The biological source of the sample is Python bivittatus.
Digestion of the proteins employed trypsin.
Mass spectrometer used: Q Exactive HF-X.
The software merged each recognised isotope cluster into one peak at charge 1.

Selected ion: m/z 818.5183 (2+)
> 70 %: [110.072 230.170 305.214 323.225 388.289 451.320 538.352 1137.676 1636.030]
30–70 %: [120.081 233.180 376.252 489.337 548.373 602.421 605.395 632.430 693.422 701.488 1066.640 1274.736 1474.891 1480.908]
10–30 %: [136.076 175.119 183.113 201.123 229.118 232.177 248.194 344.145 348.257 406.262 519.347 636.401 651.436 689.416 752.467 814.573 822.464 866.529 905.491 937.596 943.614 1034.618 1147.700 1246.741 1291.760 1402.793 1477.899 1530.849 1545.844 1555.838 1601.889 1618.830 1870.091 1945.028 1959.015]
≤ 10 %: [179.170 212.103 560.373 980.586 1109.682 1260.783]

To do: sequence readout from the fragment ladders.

The uncharged mass of the precursor at m/z 818.5183 (2+) is 1635.022 Da.

The y ions, taken from the C-terminus, build up from water plus a proton (19.018):
y1 451.320: +432.302 = K(+304.21)
y3 636.401: +185.081 = possibly A + N, or G + Q
y4 693.422: +57.021 = G
y5 822.464: +129.042 = E
y7 1034.618: +212.154 = possibly L/I + V
y8 1147.700: +113.082 = L/I
y9 1260.783: +113.083 = L/I
The whole peptide (MH+) lies 375.25 above the last y ion, matching A with the terminal +304.21

b ions in order from the N-terminus, measured from a proton (1.007):
b1 376.252: +375.245 = A with the terminal +304.21
b2 489.337: +113.085 = L/I
b3 602.421: +113.084 = L/I
b4 701.488: +99.067 = V
b5 814.573: +113.085 = L/I
b6 943.614: +129.041 = E

These steps get as far as (tmtpro)-ALLVLEG[185.081 Da]K(tmtpro), leaving the gaps open. Mass does not tell L from I, so L stands for either.

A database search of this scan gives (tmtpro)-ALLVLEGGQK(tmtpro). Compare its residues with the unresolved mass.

The gap of 185.081 is GQ, calculated 185.080.
Calculated mass 1635.022 Da; observed 1635.022 Da.

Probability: 99%
Fragment assignments: y1 451.32; y3 636.40; y4 693.42; y5 822.46; y7 1034.62; y8 1147.70; y9 1260.78; b1 376.25; b2 489.34; b3 602.42; b4 701.49; b5 814.57; b6 943.61; a1 348.26; parent 1636.03; cleaved tag 305.21